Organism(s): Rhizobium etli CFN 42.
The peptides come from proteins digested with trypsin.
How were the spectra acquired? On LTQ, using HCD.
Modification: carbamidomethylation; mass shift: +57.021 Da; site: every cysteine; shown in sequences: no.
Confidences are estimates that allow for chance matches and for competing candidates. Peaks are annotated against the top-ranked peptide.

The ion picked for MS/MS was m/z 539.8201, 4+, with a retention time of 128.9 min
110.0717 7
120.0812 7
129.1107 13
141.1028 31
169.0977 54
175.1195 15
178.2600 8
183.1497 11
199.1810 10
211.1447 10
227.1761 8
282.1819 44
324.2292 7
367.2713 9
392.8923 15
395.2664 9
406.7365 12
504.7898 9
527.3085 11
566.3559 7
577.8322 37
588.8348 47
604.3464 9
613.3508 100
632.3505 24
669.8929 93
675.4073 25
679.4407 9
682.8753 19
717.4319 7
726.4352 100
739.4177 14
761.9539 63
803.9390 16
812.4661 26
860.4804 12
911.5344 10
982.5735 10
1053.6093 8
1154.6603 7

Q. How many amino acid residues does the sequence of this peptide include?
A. The peptide is 19 residues long.

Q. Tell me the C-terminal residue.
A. Arginine, written R.

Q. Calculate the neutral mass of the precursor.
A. 2155.251 Da, from (m/z − 1.00728) × 4.

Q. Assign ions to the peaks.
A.
175.1195 → y1 +R
504.7898 → y8++
588.8348 → y10++ +PA
392.8923 → y10+++
632.3505 → y11++ +S
682.8753 → y12++ +T
739.4177 → y13++ +L
803.9390 → y14++ +E
860.4804 → y15++ +L
211.1447 → b2 +LP
324.2292 → b3 +L
679.4407 → b6 +LLE
982.5735 → b18-H2O++
183.1497 → a2
566.3559 → int PLLLE
110.0717 → Imm-H

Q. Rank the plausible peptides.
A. {"LPLLLELTSPAHRPIQTTR": "99%"}

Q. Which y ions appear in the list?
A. y1, y8, y10, y11, y12, y13, y14 and y15.

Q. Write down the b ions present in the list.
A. b2, b3 and b6.

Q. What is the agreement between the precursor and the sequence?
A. With a calculated m/z of 539.8192, the error comes to +1.7 ppm.

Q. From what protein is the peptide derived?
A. Helicase protein (helO, Q2KE46), residues 759 to 777.